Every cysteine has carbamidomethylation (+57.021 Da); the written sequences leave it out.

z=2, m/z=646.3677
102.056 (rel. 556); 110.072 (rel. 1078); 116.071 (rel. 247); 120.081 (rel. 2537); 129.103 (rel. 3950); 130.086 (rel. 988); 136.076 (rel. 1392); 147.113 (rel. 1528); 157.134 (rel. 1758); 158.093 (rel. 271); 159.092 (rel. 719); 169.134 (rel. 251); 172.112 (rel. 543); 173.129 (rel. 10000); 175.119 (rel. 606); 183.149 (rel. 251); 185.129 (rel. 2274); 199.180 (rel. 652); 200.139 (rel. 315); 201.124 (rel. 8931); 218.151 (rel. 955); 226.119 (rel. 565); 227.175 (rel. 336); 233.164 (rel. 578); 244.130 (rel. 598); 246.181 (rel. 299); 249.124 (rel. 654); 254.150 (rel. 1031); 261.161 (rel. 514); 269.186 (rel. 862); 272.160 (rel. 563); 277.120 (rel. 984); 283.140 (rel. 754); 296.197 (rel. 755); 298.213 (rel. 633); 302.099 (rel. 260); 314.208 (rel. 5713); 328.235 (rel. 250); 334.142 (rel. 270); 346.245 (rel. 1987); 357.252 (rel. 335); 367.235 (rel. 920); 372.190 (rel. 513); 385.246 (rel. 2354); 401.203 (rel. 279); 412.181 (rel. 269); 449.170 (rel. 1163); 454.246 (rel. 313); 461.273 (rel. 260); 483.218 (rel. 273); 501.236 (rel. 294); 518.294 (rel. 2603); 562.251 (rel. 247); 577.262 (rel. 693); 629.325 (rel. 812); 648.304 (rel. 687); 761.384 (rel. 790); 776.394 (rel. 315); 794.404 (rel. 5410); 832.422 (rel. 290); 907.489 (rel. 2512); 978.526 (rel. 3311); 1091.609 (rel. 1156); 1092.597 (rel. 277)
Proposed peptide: SLLAIFEGDKAK
ID confidence: 99%
Also possible: none found
Modified residues: none; Source protein: Adenylate kinase (adk-1, Q9HE76); Residues: 248-259; Organism: Neurospora crassa; Order taken from the database: S1-L2, F6-E7
Interpreted peaks:
- y1+, 147.113
- y2+, 218.151
- y3+, 346.245
- y4+, 461.273
- y5+, 518.294
- y7+, 794.404
- y8+, 907.489
- y8++, 454.246
- y9+, 978.526
- y10+, 1091.609
- b2+, 201.124
- b3+, 314.208
- b4+, 385.246
- y1-H2O+, 129.103
- y1-NH3+, 130.086
- y2-H2O+, 200.139
- y3-H2O+, 328.235
- y6-H2O+, 629.325
- y7-H2O+, 776.394
- b3-H2O+, 296.197
- b4-H2O+, 367.235
- a2+, 173.129
- a4+, 357.252
- internal LA-CO, 157.134
- internal LA, 185.129
- internal LL-CO, 199.180
- internal LL, 227.175
- internal IF-CO, 233.164
- internal DK, 244.130
- internal FE-CO, 249.124
- internal IF, 261.161
- internal FE, 277.120
- internal LLA, 298.213
- internal EGD, 302.099
- internal FEG, 334.142
- internal GDKA, 372.190
- internal FEGD, 449.170
- imm(E), 102.056
- imm(F), 120.081

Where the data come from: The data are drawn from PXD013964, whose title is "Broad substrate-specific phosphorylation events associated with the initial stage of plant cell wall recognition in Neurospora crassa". Biological source: Neurospora crassa. Sample conditions: strain: FGSC 2489; genotype: wild type; medium: Vogel's salts, pre-grown on 2% sucrose; treatment: D-galacturonic acid + L-rhamnose; dose: 1 mM each; time: 2 minute. The digest was prepared with trypsin. Instrument for these spectra: Q Exactive.